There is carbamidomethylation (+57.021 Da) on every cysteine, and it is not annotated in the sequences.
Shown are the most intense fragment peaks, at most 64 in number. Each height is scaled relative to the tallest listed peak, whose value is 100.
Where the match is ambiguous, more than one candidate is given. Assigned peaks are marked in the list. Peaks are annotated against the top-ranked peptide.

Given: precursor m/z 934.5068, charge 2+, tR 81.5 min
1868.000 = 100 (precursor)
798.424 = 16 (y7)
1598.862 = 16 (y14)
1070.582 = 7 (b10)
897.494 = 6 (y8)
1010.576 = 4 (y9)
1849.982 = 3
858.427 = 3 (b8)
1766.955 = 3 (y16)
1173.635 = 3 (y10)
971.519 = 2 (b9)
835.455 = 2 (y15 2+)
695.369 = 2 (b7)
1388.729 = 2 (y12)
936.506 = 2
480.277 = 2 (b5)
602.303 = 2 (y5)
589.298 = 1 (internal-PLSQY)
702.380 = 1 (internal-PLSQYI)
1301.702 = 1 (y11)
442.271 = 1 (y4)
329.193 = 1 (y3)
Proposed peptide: TPAPLSQYIVPVCLPGR, probability 0.99
Mods: only the fixed ones
Formula: C85H138N22O23S
Precursor error: -1.9 ppm
Cleavages seen: 12 of 16
From protein: Vitamin K-dependent protein C (proca, A0A8D0DA36)
Position in protein: 290-306
Observed mass: 1866.999 Da
Stretches of unproven order: P4-L5, P11-V12, P15-R17

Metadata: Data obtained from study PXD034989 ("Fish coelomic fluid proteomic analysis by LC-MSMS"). Digestion of the proteins employed trypsin. Instrument = timsTOF Pro.